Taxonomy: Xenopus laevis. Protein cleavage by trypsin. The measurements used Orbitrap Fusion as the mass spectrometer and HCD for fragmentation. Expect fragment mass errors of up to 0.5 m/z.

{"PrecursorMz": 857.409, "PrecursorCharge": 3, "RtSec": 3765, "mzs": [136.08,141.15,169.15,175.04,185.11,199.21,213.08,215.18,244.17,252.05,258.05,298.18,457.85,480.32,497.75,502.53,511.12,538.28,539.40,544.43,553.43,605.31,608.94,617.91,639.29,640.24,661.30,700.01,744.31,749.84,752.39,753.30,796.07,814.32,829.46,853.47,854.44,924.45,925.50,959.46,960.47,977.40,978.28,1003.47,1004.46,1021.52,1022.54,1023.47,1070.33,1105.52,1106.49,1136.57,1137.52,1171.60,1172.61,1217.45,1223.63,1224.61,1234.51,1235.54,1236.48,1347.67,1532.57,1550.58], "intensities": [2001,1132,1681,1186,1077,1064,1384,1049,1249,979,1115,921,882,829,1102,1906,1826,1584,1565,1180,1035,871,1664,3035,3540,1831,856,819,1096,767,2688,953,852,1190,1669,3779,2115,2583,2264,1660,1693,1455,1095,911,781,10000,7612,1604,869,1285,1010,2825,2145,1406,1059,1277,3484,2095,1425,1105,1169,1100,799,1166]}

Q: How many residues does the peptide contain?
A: Peptide length = 22 residues.

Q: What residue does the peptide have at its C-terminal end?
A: The residue is arginine (R).

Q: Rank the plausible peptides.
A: EGFTNHQYQELSDPATLTYVTR (confidence 99%)

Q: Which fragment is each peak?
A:
  175.04 y1
  538.28 y4
  639.29 y5
  752.39 y6
  853.47 y7
  924.45 y8
  1021.52 y9
  1136.57 y10
  1223.63 y11
  814.32 b7
  977.40 b8
  1105.52 b9
  553.43 b9++
  1234.51 b10
  617.91 b10++
  1347.67 b11
  258.05 y2-H2O
  959.46 b8-H2O
  1217.45 b10-NH3
  1532.57 b13-NH3
  136.08 immonium Y
  640.24 y5 iso1
  753.30 y6 iso1
  854.44 y7 iso1
  978.28 b8 iso1
  1022.54 y9 iso1
  1106.49 b9 iso1
  1137.52 y10 iso1
  1224.61 y11 iso1
  1235.54 b10 iso1

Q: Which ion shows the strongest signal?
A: The peak at m/z 1021.52 comes from y9, that is, the last 9 residues (PATLTYVTR), charge 1+.

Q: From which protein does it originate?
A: DNA polymerase epsilon catalytic subunit (pole.L, A0A1L8HZP3), residues 901 to 922; number of other genes with the same peptide: 2.